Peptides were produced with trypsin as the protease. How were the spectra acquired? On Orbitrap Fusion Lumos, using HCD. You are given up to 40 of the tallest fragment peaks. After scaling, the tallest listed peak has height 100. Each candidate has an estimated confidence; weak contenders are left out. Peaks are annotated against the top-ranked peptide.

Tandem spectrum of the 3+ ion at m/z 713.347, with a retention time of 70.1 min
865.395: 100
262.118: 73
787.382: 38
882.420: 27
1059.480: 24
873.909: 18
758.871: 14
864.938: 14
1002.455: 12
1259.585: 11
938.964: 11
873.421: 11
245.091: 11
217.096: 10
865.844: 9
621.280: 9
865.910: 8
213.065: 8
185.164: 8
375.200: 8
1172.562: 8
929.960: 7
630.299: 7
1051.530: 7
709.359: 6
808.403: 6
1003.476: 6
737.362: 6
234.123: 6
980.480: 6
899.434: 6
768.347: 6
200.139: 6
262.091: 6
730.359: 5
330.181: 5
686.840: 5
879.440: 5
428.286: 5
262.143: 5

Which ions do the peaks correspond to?
234.123: a2
245.091: b2-NH3
262.118: b2
375.200: b3
621.280: y6
630.299: y12^2
686.840: y13^2
730.359: y14^2
758.871: y15^2
768.347: y7
787.382: y16^2
864.938: b17-H2O^2
865.395: y8
873.421: y17-H2O^2
873.909: y17-NH3^2
879.440: b8
882.420: y17^2
929.960: y18-H2O^2
938.964: y18^2
1002.455: y9
1059.480: y10
1172.562: y11
1259.585: y12

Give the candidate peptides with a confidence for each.
FNIW(+3.99)GGSLSLGHPFGATGC(+57.02)R
How sure: 0.90

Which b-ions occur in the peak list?
b2, b3 and b8.